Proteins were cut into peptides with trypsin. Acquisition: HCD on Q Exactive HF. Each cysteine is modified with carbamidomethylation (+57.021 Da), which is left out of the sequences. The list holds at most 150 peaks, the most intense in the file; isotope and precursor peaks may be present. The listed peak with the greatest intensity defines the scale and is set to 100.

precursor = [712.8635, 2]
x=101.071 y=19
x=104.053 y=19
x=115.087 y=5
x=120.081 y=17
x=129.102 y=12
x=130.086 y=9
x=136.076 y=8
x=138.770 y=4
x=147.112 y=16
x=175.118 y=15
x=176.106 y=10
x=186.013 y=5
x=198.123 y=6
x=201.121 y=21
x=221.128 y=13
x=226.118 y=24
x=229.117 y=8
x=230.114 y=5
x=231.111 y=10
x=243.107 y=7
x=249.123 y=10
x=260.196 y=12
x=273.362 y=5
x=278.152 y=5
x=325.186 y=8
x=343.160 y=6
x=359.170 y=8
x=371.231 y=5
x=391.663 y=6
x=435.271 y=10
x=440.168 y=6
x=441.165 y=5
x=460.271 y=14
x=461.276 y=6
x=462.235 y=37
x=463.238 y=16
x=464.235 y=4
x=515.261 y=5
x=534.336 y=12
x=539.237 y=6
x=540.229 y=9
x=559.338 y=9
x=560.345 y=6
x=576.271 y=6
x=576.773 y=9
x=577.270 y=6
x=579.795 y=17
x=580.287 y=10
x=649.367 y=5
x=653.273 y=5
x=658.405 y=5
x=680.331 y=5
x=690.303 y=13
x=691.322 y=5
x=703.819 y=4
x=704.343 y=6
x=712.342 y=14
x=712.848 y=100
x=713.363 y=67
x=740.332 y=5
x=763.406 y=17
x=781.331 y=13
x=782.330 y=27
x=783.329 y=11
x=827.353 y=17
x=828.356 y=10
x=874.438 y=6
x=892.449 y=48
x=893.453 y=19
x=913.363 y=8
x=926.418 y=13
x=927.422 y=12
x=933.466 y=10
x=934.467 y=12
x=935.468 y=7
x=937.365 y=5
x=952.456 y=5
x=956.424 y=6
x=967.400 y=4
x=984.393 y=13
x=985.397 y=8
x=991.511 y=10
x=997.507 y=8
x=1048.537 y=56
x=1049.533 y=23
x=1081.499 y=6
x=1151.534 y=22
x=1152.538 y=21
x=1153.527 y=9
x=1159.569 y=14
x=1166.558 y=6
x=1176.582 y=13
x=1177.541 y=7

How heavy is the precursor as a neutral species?
By the relation M = (m/z − 1.00728) × 2, M is 1423.712 Da.

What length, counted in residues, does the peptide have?
12 residues long.

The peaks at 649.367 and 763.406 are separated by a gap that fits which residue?
The peaks are 114.039 apart, matching asparagine (N) with residue mass 114.043.

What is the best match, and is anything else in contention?
FTQGVENDVFIR - secure, 99%

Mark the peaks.
- Imm-Q, 101.071
- Imm-F, 120.081
- y1, 175.118
- a2, 221.128
- b2-H2O, 231.111
- b2, 249.123
- VEN internal, 343.160
- b3-H2O, 359.170
- y3, 435.271
- b5-H2O, 515.261
- y4, 534.336
- y10-H2O 2+, 579.795
- y10-NH3 2+, 580.287
- y5, 649.367
- p-NH3 2+, 704.343
- y6, 763.406
- y7-H2O, 874.438
- y7, 892.449
- y7 isotope, 893.453
- y8, 991.511
- y9, 1048.537
- y9 isotope, 1049.533
- y10-NH3, 1159.569
- y10, 1176.582

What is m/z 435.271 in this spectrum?
m/z 435.271, ion y3, the last 3 residues (FIR), charge 1+.

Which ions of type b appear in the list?
b2.

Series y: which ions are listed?
y1, y3, y4, y5, y6, y7, y8, y9 and y10.